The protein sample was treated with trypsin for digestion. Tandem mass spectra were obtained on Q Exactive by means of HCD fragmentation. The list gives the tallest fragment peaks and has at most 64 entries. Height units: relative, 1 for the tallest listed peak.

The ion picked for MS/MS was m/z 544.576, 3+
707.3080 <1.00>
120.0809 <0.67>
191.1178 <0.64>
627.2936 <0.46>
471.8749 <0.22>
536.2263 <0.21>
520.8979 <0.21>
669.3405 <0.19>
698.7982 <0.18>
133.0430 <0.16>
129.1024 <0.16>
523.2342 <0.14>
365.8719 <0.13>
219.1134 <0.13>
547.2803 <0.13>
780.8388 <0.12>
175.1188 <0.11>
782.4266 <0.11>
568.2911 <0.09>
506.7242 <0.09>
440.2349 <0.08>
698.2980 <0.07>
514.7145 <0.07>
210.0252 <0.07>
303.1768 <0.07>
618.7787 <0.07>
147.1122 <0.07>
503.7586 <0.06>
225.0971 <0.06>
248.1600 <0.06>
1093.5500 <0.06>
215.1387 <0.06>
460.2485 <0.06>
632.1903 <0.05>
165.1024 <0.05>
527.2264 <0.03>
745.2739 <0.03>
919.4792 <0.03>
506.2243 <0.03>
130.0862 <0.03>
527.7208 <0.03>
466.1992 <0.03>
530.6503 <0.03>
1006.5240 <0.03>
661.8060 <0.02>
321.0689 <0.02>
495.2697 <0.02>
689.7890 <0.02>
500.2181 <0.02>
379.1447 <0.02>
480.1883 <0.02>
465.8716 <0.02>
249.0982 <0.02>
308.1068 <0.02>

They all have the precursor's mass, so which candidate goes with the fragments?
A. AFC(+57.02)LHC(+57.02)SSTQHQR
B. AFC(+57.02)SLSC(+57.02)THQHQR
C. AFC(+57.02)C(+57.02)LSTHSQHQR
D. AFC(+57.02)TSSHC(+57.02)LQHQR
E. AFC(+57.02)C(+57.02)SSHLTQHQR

E
For the b and y ions, the match counts are 10 for A, 10 for B, 11 for C, 10 for D and 17 for E.

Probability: 99%
Ion assignments:
  120.08 imm(F)
  133.04 imm(C(cam))
  175.12 y1
  191.12 a2
  215.14 internal LT
  219.11 b2
  225.10 internal SH
  303.18 y2
  308.11 internal FC(+57.02)
  321.07 internal C(+57.02)C(+57.02)
  379.14 b3
  440.23 y3
  460.25 y7(2+)
  471.87 y11(3+)
  503.76 y8(2+)
  520.90 y12(3+)
  547.28 y9(2+)
  568.29 y4
  618.78 y10-17(2+)
  627.29 y10(2+)
  669.34 y5
  698.30 y11-18(2+)
  698.80 y11-17(2+)
  707.31 y11(2+)
  780.84 y12(2+)
  782.43 y6
  919.48 y7
  1006.52 y8
  1093.55 y9